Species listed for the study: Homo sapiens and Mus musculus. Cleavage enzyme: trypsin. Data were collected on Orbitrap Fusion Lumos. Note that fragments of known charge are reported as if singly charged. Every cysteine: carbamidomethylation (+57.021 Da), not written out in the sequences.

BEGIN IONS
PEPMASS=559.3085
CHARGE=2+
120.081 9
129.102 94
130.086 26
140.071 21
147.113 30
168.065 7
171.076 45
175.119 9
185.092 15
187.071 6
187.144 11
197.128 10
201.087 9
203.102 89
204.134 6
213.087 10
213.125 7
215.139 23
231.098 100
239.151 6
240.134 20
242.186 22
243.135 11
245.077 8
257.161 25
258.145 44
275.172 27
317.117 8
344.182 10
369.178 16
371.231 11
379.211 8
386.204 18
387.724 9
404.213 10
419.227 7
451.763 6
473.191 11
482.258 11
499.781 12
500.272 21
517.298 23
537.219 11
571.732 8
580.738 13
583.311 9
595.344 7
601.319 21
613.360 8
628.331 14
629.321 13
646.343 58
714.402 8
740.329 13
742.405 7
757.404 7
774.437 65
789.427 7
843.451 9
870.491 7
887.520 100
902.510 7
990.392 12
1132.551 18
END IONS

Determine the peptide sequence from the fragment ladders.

For precursor m/z 559.3085 and charge 2+: neutral mass 1116.602 Da.

The y series is read from the C-terminus and starts from water plus a proton (19.018):
y1 147.113: +128.095 = K
y2 275.172: +128.059 = Q
y3 404.213: +129.041 = E
y4 517.298: +113.085 = L/I
y5 646.343: +129.045 = E
y6 774.437: +128.094 = K
y7 887.520: +113.083 = L/I
Gap from the last y ion to MH+: 230.09 = possibly E + T, or M + V (order not shown)

Take a proton (1.007) as the start and read the b series from the N-terminus:
b2 231.098: +230.091 = possibly E + T, or M + V (order not shown)
b3 344.182: +113.084 = L/I
b5 601.319: +257.137 = possibly E + K, or R + T (order not shown)
b6 714.402: +113.083 = L/I
b7 843.451: +129.049 = E
Whole peptide (MH+, less water) minus the last b ion: 256.15 = possibly K + Q (order not shown)

From these steps alone: (230.091 Da)LKELEQK. L = Leu or Ile.

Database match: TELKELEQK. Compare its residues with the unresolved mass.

Gap 230.091 -> TE (230.090)
Total: 1116.603 Da calculated, 1116.602 Da from the precursor.

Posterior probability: 0.99
Labelled peaks: 129.102 y1-H2O, 130.086 y1-NH3, 147.113 y1, 203.102 a2, 213.087 b2-H2O, 215.139 internal-EL-CO, 231.098 b2, 242.186 internal-LK, 243.135 internal-EL, 257.161 y2-H2O, 258.145 y2-NH3, 275.172 y2, 344.182 b3, 371.231 internal-ELK, 379.211 y6-NH3(2+), 386.204 y3-H2O, 387.724 y6(2+), 404.213 y3, 499.781 y8-H2O(2+), 500.272 y4-NH3, 517.298 y4, 583.311 b5-H2O, 601.319 b5, 628.331 y5-H2O, 646.343 y5, 714.402 b6, 757.404 y6-NH3, 774.437 y6, 843.451 b7, 870.491 y7-NH3, 887.520 y7